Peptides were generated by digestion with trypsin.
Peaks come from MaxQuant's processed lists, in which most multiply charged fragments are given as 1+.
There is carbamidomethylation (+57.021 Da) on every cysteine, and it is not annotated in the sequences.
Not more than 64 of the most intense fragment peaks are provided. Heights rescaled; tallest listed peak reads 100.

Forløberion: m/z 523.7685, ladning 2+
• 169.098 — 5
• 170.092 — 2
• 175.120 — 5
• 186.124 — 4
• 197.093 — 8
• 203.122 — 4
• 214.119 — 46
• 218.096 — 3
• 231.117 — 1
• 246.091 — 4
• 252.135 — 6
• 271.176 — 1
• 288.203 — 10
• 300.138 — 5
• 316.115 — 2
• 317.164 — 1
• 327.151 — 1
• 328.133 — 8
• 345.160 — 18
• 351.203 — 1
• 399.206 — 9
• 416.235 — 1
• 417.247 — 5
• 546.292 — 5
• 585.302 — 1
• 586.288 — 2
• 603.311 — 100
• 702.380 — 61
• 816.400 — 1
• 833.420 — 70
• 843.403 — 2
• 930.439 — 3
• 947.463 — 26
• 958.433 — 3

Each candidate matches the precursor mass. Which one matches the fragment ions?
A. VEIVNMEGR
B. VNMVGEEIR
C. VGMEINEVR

B
Matched fragment ions of the b and y series: 2 for A, 10 for B and 2 for C.

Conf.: 0.99
Ion assignments: {"175.120": "y1", "288.203": "y2", "417.247": "y3", "546.292": "y4", "603.311": "y5", "702.380": "y6", "833.420": "y7", "947.463": "y8", "214.119": "b2", "345.160": "b3", "271.176": "y2-NH3", "585.302": "y5-H2O", "586.288": "y5-NH3", "816.400": "y7-NH3", "930.439": "y8-NH3", "197.093": "b2-NH3", "327.151": "b3-H2O", "328.133": "b3-NH3", "186.124": "a2", "317.164": "a3", "203.122": "internal MV-CO", "218.096": "internal NM-CO", "231.117": "internal MV", "246.091": "internal NM", "316.115": "internal GEE"}